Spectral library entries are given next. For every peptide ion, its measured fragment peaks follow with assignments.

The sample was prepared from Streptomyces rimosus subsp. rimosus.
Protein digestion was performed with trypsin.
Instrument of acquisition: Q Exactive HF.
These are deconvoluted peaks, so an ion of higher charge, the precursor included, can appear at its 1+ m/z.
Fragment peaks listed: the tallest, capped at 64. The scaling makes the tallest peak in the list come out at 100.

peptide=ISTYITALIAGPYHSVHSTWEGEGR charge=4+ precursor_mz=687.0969
- m/z 197.13 y 3 annotation internal IT-18
- m/z 199.18 y 4
- m/z 201.12 y 10 annotation b2
- m/z 215.14 y 4 annotation internal IT
- m/z 219.12 y 5
- m/z 232.14 y 9 annotation y2
- m/z 237.12 y 14 annotation internal TY-28
- m/z 247.11 y 4 annotation internal TY-18
- m/z 249.16 y 7 annotation internal YI-28
- m/z 265.12 y 10 annotation internal TY
- m/z 266.15 y 3
- m/z 268.17 y 7 annotation internal ITA-18
- m/z 277.15 y 4 annotation internal YI
- m/z 284.16 y 11 annotation b3-18
- m/z 286.18 y 15 annotation internal ITA
- m/z 334.14 y 9 annotation internal STY-18
- m/z 352.15 y 5 annotation internal STY
- m/z 360.19 y 6
- m/z 371.27 y 4
- m/z 378.20 y 3 annotation internal TYI
- m/z 399.26 y 6 annotation internal ITAL
- m/z 418.20 y 11 annotation y4
- m/z 437.24 y 3 annotation a4
- m/z 447.23 y 3 annotation b4-18
- m/z 459.27 y 3
- m/z 465.24 y 3 annotation b4
- m/z 526.24 y 4
- m/z 547.25 y 6 annotation y5
- m/z 583.29 y 5
- m/z 601.30 y 6
- m/z 619.31 y 3
- m/z 620.28 y 6
- m/z 637.32 y 3
- m/z 641.32 y 3
- m/z 712.34 y 3
- m/z 714.38 y 5
- m/z 732.40 y 3 annotation b7-18
- m/z 733.33 y 13 annotation y6
- m/z 750.40 y 4 annotation b7
- m/z 757.44 y 3
- m/z 832.43 y 4
- m/z 834.38 y 10 annotation y7
- m/z 921.41 y 20 annotation y8
- m/z 1058.47 y 26 annotation y9
- m/z 1103.58 y 7
- m/z 1157.54 y 12 annotation y10
- m/z 1172.61 y 3
- m/z 1244.57 y 29 annotation y11
- m/z 1363.62 y 5 annotation y12-18
- m/z 1381.63 y 27 annotation y12
- m/z 1544.70 y 5 annotation y13
- m/z 1623.75 y 3 annotation y14-18
- m/z 1631.83 y 4
- m/z 1641.74 y 30 annotation y14
- m/z 1680.75 y 9 annotation y15-18
- m/z 1698.77 y 74 annotation y15
- m/z 1751.79 y 9 annotation y16-18
- m/z 1769.80 y 100 annotation y16
- m/z 1864.88 y 6 annotation y17-18
- m/z 1882.89 y 56 annotation y17
- m/z 1995.97 y 31 annotation y18
- m/z 2067.01 y 23 annotation y19
- m/z 2168.06 y 41 annotation y20
- m/z 2281.14 y 6 annotation y21
How sure: 99%

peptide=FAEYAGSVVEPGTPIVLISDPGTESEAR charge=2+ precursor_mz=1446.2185
- m/z 219.08 y 1
- m/z 219.11 y 2 annotation b2
- m/z 246.16 y 2 annotation y2
- m/z 315.16 y 1
- m/z 318.13 y 1 annotation internal TES
- m/z 348.16 y 4 annotation b3
- m/z 364.15 y 3 annotation internal AEY
- m/z 462.23 y 4 annotation y4
- m/z 466.26 y 1 annotation internal PGTPI
- m/z 511.22 y 3 annotation b4
- m/z 516.25 y 3
- m/z 554.26 y 2 annotation a5
- m/z 582.26 y 4 annotation b5
- m/z 589.26 y 1
- m/z 639.28 y 2 annotation b6
- m/z 660.30 y 2
- m/z 662.32 y 1
- m/z 674.34 y 1
- m/z 678.42 y 1
- m/z 688.33 y 1
- m/z 706.34 y 2
- m/z 708.30 y 4 annotation b7-18
- m/z 726.31 y 4 annotation b7
- m/z 730.36 y 4
- m/z 750.34 y 2
- m/z 777.38 y 2
- m/z 780.37 y 2
- m/z 797.39 y 1 annotation a8
- m/z 807.37 y 8 annotation b8-18
- m/z 825.38 y 5 annotation b8
- m/z 828.39 y 2 annotation y8-18
- m/z 829.38 y 2
- m/z 846.40 y 100 annotation y8
- m/z 906.43 y 4 annotation b9-18
- m/z 924.45 y 2 annotation b9
- m/z 925.49 y 3
- m/z 961.42 y 3 annotation y9
- m/z 973.50 y 2
- m/z 989.50 y 2
- m/z 993.56 y 2
- m/z 1035.49 y 2
- m/z 1036.51 y 2
- m/z 1048.45 y 13 annotation y10
- m/z 1053.50 y 3
- m/z 1161.54 y 7 annotation y11
- m/z 1274.63 y 10 annotation y12
- m/z 1373.70 y 7 annotation y13
- m/z 1583.83 y 24 annotation y15
- m/z 1684.87 y 2 annotation y16
- m/z 1741.91 y 3 annotation y17
- m/z 1811.98 y 1
- m/z 1821.97 y 2
- m/z 1838.95 y 78 annotation y18
- m/z 1950.98 y 3 annotation y19-17
- m/z 1968.02 y 4
- m/z 1969.00 y 9
- m/z 1969.97 y 4
- m/z 2057.06 y 2
- m/z 2067.11 y 4
- m/z 2068.05 y 6
- m/z 2068.07 y 11
- m/z 2166.12 y 3 annotation y21
- m/z 2311.16 y 1
- m/z 3193.56 y 4
How sure: 99%

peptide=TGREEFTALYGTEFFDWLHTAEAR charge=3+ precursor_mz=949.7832
- m/z 246.16 y 29 annotation y2
- m/z 270.11 y 5
- m/z 304.13 y 7
- m/z 375.20 y 7 annotation y3
- m/z 410.17 y 4 annotation internal FFD
- m/z 446.24 y 12 annotation y4
- m/z 547.28 y 40 annotation y5
- m/z 573.26 y 7 annotation b5
- m/z 611.33 y 3
- m/z 666.33 y 14 annotation y6-18
- m/z 667.32 y 4 annotation y6-17
- m/z 684.34 y 95 annotation y6
- m/z 697.33 y 4
- m/z 719.33 y 15 annotation b13-18^2
- m/z 779.41 y 3
- m/z 779.42 y 3 annotation y7-18
- m/z 797.43 y 46 annotation y7
- m/z 803.36 y 4
- m/z 821.38 y 13 annotation b7
- m/z 848.39 y 3
- m/z 864.42 y 6 annotation a8
- m/z 874.40 y 12 annotation b8-18
- m/z 892.42 y 65 annotation b8
- m/z 966.48 y 5 annotation y8-17
- m/z 977.50 y 18 annotation a9
- m/z 983.51 y 55 annotation y8
- m/z 1005.50 y 96 annotation b9
- m/z 1098.54 y 59 annotation y9
- m/z 1100.60 y 8
- m/z 1140.57 y 10 annotation a10
- m/z 1168.56 y 44 annotation b10
- m/z 1225.59 y 26 annotation b11
- m/z 1245.60 y 64 annotation y10
- m/z 1282.61 y 4
- m/z 1308.62 y 16 annotation b12-18
- m/z 1326.63 y 15 annotation b12
- m/z 1374.66 y 5 annotation y11-18
- m/z 1391.67 y 6
- m/z 1392.67 y 40 annotation y11
- m/z 1409.66 y 4
- m/z 1427.68 y 8 annotation a13
- m/z 1455.68 y 42 annotation b13
- m/z 1503.70 y 6 annotation y12-18
- m/z 1521.71 y 22 annotation y12
- m/z 1574.75 y 5 annotation a14
- m/z 1584.74 y 6 annotation b14-18
- m/z 1602.74 y 14 annotation b14
- m/z 1622.76 y 11 annotation y13
- m/z 1661.77 y 5 annotation y14-18
- m/z 1679.78 y 35 annotation y14
- m/z 1721.82 y 4
- m/z 1842.85 y 20 annotation y15
- m/z 1864.84 y 51 annotation b16
- m/z 1941.02 y 6
- m/z 2054.11 y 6
- m/z 2125.14 y 11
- m/z 2136.01 y 8 annotation a18
- m/z 2164.00 y 18 annotation b18
- m/z 2301.06 y 5 annotation b19
- m/z 2455.15 y 4 annotation b21-18
- m/z 2602.19 y 8 annotation b22
- m/z 2811.33 y 5
- m/z 2829.33 y 17
- m/z 2847.37 y 100
How sure: 99%